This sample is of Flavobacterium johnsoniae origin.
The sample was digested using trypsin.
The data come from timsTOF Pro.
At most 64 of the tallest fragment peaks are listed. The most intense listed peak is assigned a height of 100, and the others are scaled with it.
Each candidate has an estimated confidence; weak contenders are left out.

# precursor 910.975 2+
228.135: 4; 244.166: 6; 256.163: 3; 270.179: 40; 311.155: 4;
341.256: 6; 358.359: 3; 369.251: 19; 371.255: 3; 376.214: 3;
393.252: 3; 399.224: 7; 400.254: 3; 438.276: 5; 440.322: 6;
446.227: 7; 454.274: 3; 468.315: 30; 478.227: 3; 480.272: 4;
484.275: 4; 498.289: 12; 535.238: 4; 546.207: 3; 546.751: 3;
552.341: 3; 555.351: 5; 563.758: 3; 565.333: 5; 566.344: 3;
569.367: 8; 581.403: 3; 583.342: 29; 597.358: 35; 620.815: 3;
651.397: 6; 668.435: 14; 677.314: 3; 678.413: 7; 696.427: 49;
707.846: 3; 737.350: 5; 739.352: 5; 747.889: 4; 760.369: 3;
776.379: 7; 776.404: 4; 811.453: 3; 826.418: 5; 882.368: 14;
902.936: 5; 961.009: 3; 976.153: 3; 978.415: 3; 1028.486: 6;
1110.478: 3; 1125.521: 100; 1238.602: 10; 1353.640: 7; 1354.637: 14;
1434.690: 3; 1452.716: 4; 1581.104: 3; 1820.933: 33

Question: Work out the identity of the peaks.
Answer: [(244.166, "y2"), (446.227, "y4"), (737.350, "y6"), (1028.486, "y9"), (1125.521, "y10"), (1238.602, "y11"), (1353.640, "y12"), (677.314, "y12^2"), (1452.716, "y13"), (776.379, "y14^2"), (270.179, "b3"), (369.251, "b4"), (468.315, "b5"), (583.342, "b6"), (696.427, "b7"), (1434.690, "y13-18"), (565.333, "b6-18"), (678.413, "b7-18"), (341.256, "a4"), (440.322, "a5"), (555.351, "a6"), (668.435, "a7"), (1820.933, "precursor")]

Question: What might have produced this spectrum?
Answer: GLVVVDLPFGSYQSDPK, 99%

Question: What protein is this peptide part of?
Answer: 3-methyl-2-oxobutanoate hydroxymethyltransferase (panB, A5FAQ5), residues 86 to 102.